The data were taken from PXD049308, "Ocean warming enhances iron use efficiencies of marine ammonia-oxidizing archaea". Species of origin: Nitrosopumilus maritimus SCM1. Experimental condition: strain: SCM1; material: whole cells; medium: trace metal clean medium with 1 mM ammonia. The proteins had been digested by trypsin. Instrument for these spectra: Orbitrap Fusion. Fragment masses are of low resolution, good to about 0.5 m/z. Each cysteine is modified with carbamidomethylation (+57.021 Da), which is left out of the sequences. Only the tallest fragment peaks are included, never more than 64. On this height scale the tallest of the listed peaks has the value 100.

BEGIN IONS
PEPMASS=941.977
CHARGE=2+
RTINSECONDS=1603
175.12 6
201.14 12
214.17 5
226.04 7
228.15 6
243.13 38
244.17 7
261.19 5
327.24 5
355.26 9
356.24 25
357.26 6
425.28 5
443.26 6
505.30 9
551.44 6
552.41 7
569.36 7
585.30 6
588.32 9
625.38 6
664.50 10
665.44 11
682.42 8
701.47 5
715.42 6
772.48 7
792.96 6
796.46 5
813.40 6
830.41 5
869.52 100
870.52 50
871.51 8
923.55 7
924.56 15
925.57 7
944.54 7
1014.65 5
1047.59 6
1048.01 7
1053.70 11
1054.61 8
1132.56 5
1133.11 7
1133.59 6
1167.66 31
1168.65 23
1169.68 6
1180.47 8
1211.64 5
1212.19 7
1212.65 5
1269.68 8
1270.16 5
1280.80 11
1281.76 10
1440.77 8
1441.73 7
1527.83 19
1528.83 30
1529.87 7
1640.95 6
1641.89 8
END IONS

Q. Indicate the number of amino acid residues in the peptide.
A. Residues: 17.

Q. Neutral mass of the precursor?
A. Neutral mass: 1881.939 Da; formula: (m/z − 1.00728) × 2.

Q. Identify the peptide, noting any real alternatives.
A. NQISCINIAPGPINTDR
How sure: almost certain, 99%
Lower-ranked matches: n/a

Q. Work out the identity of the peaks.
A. {"y1": 175.12, "y4": 505.30, "y6": 715.42, "y7": 772.48, "y8": 869.52, "y10": 1053.70, "y11": 1167.66, "y12": 1280.80, "y13": 1440.77, "y14": 1527.83, "y15": 1640.95, "b2": 243.13, "b3": 356.24, "b4": 443.26, "b7": 830.41, "b9": 1014.65, "b11": 1168.65, "y9-NH3": 923.55, "b2-NH3": 226.04, "b4-H2O": 425.28, "b5-H2O": 585.30, "b7-NH3": 813.40, "b3 13C": 357.26, "y8 13C": 870.52, "y10 13C": 1054.61, "b11 13C": 1169.68, "y12 13C": 1281.76, "y13 13C": 1441.73}

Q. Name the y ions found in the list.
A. y1, y4, y6, y7, y8, y10, y11, y12, y13, y14 and y15.

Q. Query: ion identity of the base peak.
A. The annotation at m/z 869.52 is y8, which stands for the last 8 residues (PGPINTDR), charge 1+.

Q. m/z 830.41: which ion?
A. Peak at m/z 830.41, assigned b7: the first 7 residues (NQISCIN), charge 1+.

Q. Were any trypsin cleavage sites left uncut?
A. No, none.